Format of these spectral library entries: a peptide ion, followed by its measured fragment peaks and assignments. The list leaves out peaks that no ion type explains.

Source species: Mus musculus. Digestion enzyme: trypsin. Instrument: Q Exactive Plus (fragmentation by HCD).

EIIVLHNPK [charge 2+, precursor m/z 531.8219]
84.045; 11 imm E-H2O,
84.082; 22 imm K-NH3,
86.097; 100 imm L/I,
102.056; 12 a1+,
110.072; 12 imm H,
129.103; 24 y1-H2O+,
130.086; 8 y1-NH3+,
147.113; 21 y1+,
185.165; 13 internal-IV-CO,
213.160; 6 internal-IV,
215.140; 72 a2+,
225.123; 8 b2-H2O+,
243.135; 38 b2+,
244.166; 9 y2+,
251.151; 7 internal-LH,
252.110; 17 internal-HN,
338.208; 12 b3-H2O+,
354.215; 5 y6++,
356.219; 9 b3+,
358.209; 16 y3+,
365.194; 10 internal-LHN,
410.758; 13 y7++,
464.261; 10 internal-VLHN,
495.269; 19 y4+,
522.820; 11 precursor-H2O++,
608.353; 33 y5+,
707.423; 34 y6+,
820.512; 24 y7+
Match probability: 0.99

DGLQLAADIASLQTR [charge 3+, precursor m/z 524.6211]
131.082; 5 internal-AS-CO,
157.134; 9 internal-LA-CO,
158.093; 5 y1-NH3+,
159.077; 6 internal-AS,
171.113; 4 internal-GL,
173.056; 5 b2+,
173.129; 15 internal-SL-CO,
175.119; 17 y1+,
185.129; 12 internal-LA,
187.071; 6 internal-AD,
201.124; 21 internal-SL,
214.156; 7 internal-LQ-CO,
229.118; 5 internal-DI,
242.151; 15 internal-LQ,
258.109; 9 internal-AAD,
258.146; 10 a3+,
276.168; 14 y2+,
286.141; 21 b3+,
299.172; 7 internal-GLQ,
343.196; 5 internal-LQT,
371.194; 13 internal-LAAD,
386.215; 5 y3-H2O+,
387.201; 5 y3-NH3+,
404.226; 44 y3+,
414.197; 16 b4+,
517.311; 32 y4+,
527.282; 15 b5+,
586.334; 4 y5-H2O+,
587.316; 5 y5-NH3+,
598.324; 18 b6+,
604.343; 100 y5+,
657.373; 9 y6-H2O+,
658.355; 5 y6-NH3+,
669.357; 8 b7+,
675.380; 83 y6+,
766.368; 4 b8-H2O+,
784.382; 19 b8+,
788.465; 10 y7+,
897.464; 6 b9+,
903.494; 7 y8+,
974.526; 6 y9+
Match probability: 0.99

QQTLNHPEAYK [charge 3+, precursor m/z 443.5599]
101.072; 14 a1+,
102.056; 14 imm E,
110.072; 100 imm H,
129.103; 99 y1-H2O+,
130.087; 52 y1-NH3+,
136.076; 72 imm Y,
147.113; 62 y1+,
240.098; 42 b2-NH3+,
298.140; 28 internal-PEA,
304.159; 43 y5++,
310.176; 20 y2+,
341.145; 20 b3-NH3+,
352.678; 17 b6-H2O++,
372.687; 15 y6++,
381.215; 30 y3+,
429.710; 30 y7++,
437.557; 36 precursor-H2O+++,
465.728; 14 b8-H2O++,
486.252; 13 y8++,
501.250; 14 b9-H2O++,
536.777; 21 y9++,
567.290; 42 b5-H2O+,
607.310; 88 y5+,
704.352; 14 b6-H2O+
Match probability: 0.99

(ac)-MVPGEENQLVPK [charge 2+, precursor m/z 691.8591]
101.072; 12 imm Q,
129.103; 34 y1-H2O+,
130.087; 9 y1-NH3+,
147.113; 23 y1+,
174.059; 6 b1+,
226.156; 12 y2-H2O+,
244.166; 100 y2+,
273.127; 5 b2+,
284.124; 7 internal-PGE,
343.235; 7 y3+,
413.168; 7 internal-PGEE,
555.795; 52 y10++,
655.270; 10 internal-PGEENQ,
827.457; 5 y7+,
1013.529; 14 y9+,
1110.581; 23 y10+
Match probability: 0.99